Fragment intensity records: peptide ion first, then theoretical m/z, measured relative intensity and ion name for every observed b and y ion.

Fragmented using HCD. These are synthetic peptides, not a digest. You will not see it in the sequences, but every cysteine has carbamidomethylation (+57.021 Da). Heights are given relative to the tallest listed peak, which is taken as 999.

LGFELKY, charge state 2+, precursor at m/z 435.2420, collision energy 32
756.393/709 [y6]
699.371/260 [y5]
552.303/230 [y4]
447.224/360 [b4]
423.260/500 [y3]
350.189/70 [y5^2]
318.181/100 [b3]
310.176/999 [y2]
182.081/280 [y1]
171.113/360 [b2]

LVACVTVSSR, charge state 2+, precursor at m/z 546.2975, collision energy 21
978.504/40 [y9]
879.435/999 [y8]
808.398/250 [y7]
743.412/30 [b7]
648.367/240 [y6]
644.344/30 [b6]
549.299/380 [y5]
543.296/110 [b5]
489.755/60 [y9^2]
448.251/80 [y4]
444.228/100 [b4]
440.221/350 [y8^2]
404.703/40 [y7^2]
349.183/130 [y3]
284.197/130 [b3]
262.151/30 [y2]
213.160/519 [b2]

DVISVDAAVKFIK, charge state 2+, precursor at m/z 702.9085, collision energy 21
1077.630/666 [y10]
891.530/666 [y8]
595.861/999 [y11^2]
539.319/333 [y10^2]
215.103/333 [b2]

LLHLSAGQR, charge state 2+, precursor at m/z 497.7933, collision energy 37
881.495/20 [y8]
768.411/310 [y7]
631.352/989 [y6]
518.268/999 [y5]
477.318/10 [b4]
441.251/40 [y8^2]
431.236/120 [y4]
384.709/470 [y7^2]
364.234/350 [b3]
360.199/50 [y3]
227.175/20 [b2]
175.119/130 [y1]

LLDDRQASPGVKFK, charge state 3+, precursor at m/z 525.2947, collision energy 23
899.458/107 [b8]
762.451/36 [y7]
730.896/285 [y13^2]
675.419/357 [y6]
674.354/999 [y12^2]
616.841/71 [y11^2]
450.233/178 [b8^2]
406.717/71 [b7^2]
381.729/71 [y7^2]
338.213/357 [y6^2]
227.175/214 [b2]

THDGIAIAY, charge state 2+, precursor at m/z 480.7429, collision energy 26
779.405/639 [b8]
708.367/929 [b7]
595.283/759 [b6]
524.246/140 [b5]
411.162/30 [b4]
390.206/30 [b8^2]
366.202/20 [y3]
354.687/70 [b7^2]
354.141/20 [b3]
298.145/10 [b6^2]
253.118/639 [y2]
239.114/50 [b2]
182.081/999 [y1]

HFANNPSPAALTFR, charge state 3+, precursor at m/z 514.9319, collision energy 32
862.478/30 [y8]
775.446/999 [y7]
768.342/50 [b7]
678.393/160 [y6]
607.356/180 [y5]
584.258/919 [b5]
536.319/80 [y4]
470.215/150 [b4]
423.235/70 [y3]
388.227/200 [y7^2]
384.675/20 [b7^2]
356.172/40 [b3]
341.159/30 [b6^2]
322.187/20 [y2]
292.632/60 [b5^2]
285.135/150 [b2]
175.119/60 [y1]

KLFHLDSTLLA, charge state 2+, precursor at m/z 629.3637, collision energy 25
1168.672/10 [b10]
1055.588/729 [b9]
942.504/160 [b8]
869.473/20 [y8]
841.457/20 [b7]
754.425/30 [b6]
732.414/10 [y7]
639.398/40 [b5]
584.840/999 [b10^2]
528.298/839 [b9^2]
526.314/40 [b4]
471.756/120 [b8^2]
389.255/20 [b3]
316.223/20 [y3]
203.139/360 [y2]

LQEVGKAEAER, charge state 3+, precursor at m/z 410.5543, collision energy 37
988.506/20 [y9]
859.463/150 [y8]
760.395/609 [y7]
703.373/120 [y6]
575.278/999 [y5]
504.241/330 [y4]
494.757/10 [y9^2]
430.235/60 [y8^2]
380.701/140 [y7^2]
375.199/320 [y3]
371.193/20 [b3]
352.190/70 [y6^2]
304.162/50 [y2]
242.150/90 [b2]
175.119/340 [y1]